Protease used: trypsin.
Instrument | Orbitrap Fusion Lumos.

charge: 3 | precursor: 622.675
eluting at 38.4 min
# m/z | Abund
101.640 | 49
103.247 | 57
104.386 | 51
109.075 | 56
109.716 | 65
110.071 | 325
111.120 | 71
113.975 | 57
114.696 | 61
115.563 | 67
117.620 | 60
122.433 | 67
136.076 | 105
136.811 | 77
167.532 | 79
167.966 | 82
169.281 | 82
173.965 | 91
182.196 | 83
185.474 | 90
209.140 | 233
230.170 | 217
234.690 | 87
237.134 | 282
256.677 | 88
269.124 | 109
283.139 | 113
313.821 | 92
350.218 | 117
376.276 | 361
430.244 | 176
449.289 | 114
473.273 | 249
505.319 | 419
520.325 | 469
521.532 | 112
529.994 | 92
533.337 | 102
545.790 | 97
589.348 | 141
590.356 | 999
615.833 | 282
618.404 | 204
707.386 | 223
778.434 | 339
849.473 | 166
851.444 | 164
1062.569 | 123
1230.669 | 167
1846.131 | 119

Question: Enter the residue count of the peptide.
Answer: 16 residues in total.

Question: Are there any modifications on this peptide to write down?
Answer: Modified: yes (carbamidomethylation on C13 and a TMT 6/10/11-plex tag on K16).

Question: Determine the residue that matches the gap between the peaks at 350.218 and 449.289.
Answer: Observed 99.071, residue mass 99.068, matched to valine (V).

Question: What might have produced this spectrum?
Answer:
* HVLVAPGNAGTAC[Carbamidomethyl]LEK[TMT6plex] [99%]

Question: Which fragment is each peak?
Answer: 520.325 b5, 505.319 y2, 376.276 y1, 778.434 y4, 110.071 imm H, 237.134 b2, 209.140 a2, 230.170 intact tag, 618.404 y3, 430.244 b9²⁺, 849.473 y5, 350.218 b3, 449.289 b4, 269.124 int. PGN

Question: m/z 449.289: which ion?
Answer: At m/z 449.289: b4, corresponding to the first 4 residues (HVLV), charge 1+.

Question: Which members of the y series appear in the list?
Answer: y1, y2, y3, y4 and y5.

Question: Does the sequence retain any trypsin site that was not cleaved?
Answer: Missed sites: 0.

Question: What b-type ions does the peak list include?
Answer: b2, b3, b4, b5 and b9.